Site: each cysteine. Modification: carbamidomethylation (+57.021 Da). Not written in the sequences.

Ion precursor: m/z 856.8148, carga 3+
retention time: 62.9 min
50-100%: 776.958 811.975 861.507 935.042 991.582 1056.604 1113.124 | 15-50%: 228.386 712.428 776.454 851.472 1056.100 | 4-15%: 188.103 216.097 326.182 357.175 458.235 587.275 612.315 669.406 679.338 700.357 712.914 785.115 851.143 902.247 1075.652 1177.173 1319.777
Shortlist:
1. NTKNELFVAGASPFPVLRPILER - fairly confident
Molecular formula: C118H190N32O32
Explained intensity: 92%
Bonds covered: 9 of 22
Species: Caulobacter vibrioides
Measured neutral mass: 2567.423 Da
Stretches of unproven order: N1-T2, G10-A11, S12-R23
Ions assigned: 935.042: y17(2+); 861.507: y16(2+); 811.975: y15(2+); 1113.124: y20(2+); 1056.604: y19(2+) 13C; 776.958: y14(2+) 13C; 991.582: y18(2+); 776.454: y14(2+); 1056.100: y19(2+); 851.472: parent-NH3(3+) 13C; 712.428: y12(2+); 1177.173: y21(2+); 216.097: b2; 188.103: a2; 458.235: b4; 1075.652: y9-NH3; 357.175: int. NEL; 1319.777: y11-NH3; 785.115: y21(3+); 851.143: parent-NH3(3+); 587.275: b5; 326.182: b3-H2O; 700.357: b6

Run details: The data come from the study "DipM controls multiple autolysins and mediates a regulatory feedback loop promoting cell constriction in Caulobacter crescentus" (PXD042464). The sample derives from Caulobacter vibrioides. Sample conditions: strain: NA1000 derivative; material: cells; extract: anti-FLAG co-immunoprecipitation after formaldehyde crosslinking. Enzyme used for proteolysis: trypsin. Instrument used: Q Exactive Plus. Fragmentation used: HCD.